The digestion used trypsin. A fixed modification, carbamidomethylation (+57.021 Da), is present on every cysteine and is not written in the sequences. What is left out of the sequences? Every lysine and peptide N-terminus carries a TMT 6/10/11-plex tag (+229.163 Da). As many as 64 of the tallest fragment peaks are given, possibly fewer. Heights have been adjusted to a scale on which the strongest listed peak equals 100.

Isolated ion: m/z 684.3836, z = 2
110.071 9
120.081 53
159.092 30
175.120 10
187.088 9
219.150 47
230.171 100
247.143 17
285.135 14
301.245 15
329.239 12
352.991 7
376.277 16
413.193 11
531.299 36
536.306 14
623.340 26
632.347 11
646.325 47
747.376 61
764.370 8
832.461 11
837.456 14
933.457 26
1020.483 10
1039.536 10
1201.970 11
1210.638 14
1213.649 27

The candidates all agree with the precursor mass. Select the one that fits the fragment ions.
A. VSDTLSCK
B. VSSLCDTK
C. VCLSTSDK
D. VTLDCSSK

Candidate A. Matched b and y ions stand at 8 for A, 3 for B, 3 for C and 3 for D.

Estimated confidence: 0.99
Matched peaks: 230.171 [intact tag] | 531.299 [b3] | 623.340 [y3] | 376.277 [y1] | 301.245 [a1] | 536.306 [y2] | 329.239 [b1] | 832.461 [b6] | 632.347 [b4] | 1039.536 [y7]